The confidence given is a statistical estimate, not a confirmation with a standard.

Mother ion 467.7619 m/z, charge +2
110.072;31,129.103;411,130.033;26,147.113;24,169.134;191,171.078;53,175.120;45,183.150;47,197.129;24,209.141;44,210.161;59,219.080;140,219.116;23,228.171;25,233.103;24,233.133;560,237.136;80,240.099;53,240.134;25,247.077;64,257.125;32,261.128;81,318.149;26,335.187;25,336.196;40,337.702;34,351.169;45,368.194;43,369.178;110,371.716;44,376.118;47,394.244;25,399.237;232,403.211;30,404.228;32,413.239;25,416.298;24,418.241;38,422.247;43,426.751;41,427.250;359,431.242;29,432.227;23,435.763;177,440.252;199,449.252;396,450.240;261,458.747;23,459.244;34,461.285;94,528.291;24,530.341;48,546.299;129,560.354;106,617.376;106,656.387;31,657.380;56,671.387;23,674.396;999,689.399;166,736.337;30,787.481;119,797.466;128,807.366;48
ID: M(+15.99)IGSNIRK
Match probability: 99%
Molecular formula: C38H71N13O12S
Error: +2.8 ppm
Bonds covered: 6 of 7
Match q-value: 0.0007
Neutral mass: 933.509 Da
Stretches of unproven order: I6-R7
Fragment matches: y1 = 147.113 | y3 = 416.298 | y4 = 530.341 | y5 = 617.376 | y6 = 674.396 | y6²⁺ = 337.702 | y7 = 787.481 | y7²⁺ = 394.244 | b2 = 261.128 | b3 = 318.149 | y1-H2O = 129.103 | y6-H2O = 656.387 | b2-CH4SO = 197.129 | a2 = 233.133 | precursor-CH4SO²⁺ = 435.763 | precursor-NH3²⁺ = 459.244

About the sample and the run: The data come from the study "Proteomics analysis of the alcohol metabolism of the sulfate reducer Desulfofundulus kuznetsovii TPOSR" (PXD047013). Sample: Desulfofundulus sp. TPOSR. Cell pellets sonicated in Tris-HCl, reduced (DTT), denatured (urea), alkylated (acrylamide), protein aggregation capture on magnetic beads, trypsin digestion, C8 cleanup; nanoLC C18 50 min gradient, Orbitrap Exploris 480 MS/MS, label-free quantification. Proteins were cut into peptides with trypsin. Instrument = Orbitrap Exploris 480; fragmentation = HCD.